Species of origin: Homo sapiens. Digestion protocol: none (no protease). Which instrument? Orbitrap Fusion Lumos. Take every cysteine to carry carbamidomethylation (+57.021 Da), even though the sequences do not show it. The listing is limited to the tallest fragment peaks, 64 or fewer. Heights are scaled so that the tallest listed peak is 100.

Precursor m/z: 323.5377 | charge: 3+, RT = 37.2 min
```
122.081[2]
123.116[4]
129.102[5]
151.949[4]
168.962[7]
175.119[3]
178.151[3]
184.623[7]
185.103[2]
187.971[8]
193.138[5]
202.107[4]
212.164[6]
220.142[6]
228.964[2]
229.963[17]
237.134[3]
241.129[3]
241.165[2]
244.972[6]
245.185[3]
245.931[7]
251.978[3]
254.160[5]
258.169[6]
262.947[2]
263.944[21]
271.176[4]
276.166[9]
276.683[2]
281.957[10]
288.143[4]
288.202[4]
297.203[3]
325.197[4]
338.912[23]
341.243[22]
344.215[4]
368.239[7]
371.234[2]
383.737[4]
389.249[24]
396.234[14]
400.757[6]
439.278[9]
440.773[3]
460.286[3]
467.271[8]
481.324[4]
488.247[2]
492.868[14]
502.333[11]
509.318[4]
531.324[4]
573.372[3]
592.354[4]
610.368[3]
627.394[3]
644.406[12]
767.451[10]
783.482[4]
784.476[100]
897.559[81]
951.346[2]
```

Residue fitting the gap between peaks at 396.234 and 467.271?
A gap of 71.037 fits alanine (A), residue mass 71.037.

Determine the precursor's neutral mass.
It comes to 967.591 Da, via (m/z − 1.00728) × 3.

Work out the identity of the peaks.
| m/z | ion |
|---|---|
| 271.176 | y2-NH3+ |
| 288.202 | y2+ |
| 297.203 | a3+ |
| 325.197 | b3+ |
| 368.239 | a4+ |
| 389.249 | y3+ |
| 396.234 | b4+ |
| 400.757 | y7++ |
| 439.278 | a5+ |
| 440.773 | y8-NH3++ |
| 467.271 | b5+ |
| 502.333 | y4+ |
| 509.318 | internal PRAAL |
| 573.372 | y5+ |
| 610.368 | internal PRAALT |
| 644.406 | y6+ |
| 783.482 | y7-NH3+ |
| 897.559 | y8+ |

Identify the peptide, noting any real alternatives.
#1 APRAALTRL (99%)

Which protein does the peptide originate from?
Conserved oligomeric Golgi complex subunit 7 (COG7, P83436), residues 566 to 574.

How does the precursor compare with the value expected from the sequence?
m/z calculated: 323.5382. Resulting error: -1.5 ppm.

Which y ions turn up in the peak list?
y2, y3, y4, y5, y6, y7 and y8.